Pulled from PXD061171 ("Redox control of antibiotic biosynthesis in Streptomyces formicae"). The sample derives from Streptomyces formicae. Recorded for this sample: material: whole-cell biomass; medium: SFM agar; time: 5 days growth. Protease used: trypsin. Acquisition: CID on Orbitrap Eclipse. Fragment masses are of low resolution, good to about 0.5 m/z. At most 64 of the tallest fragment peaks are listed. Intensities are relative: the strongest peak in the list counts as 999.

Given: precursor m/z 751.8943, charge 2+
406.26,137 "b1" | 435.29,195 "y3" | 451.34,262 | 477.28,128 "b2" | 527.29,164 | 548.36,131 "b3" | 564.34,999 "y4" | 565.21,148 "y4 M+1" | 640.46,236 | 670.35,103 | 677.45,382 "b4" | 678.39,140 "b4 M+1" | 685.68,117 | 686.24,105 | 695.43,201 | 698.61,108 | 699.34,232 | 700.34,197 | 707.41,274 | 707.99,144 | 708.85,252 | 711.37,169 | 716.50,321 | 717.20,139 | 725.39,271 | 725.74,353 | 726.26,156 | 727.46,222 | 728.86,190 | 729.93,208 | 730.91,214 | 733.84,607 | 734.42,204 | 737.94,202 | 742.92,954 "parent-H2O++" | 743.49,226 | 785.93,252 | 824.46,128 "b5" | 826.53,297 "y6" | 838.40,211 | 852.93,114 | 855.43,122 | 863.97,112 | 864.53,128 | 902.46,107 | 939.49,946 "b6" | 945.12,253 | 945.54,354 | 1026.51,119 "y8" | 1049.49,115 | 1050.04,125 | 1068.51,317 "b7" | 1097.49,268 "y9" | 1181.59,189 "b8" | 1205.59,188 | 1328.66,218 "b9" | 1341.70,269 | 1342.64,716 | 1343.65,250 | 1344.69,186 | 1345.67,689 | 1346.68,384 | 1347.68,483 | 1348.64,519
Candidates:
1. (tmtpro)-TAAEFDELFR: 99%
Theoretical neutral mass: 1501.7737 Da; Backbone bonds with an ion: 9 of 9; Source protein: O-methyltransferase (KY5_2302c, A0A291Q6A4); Location: 326-335; Residues the ladder does not order: none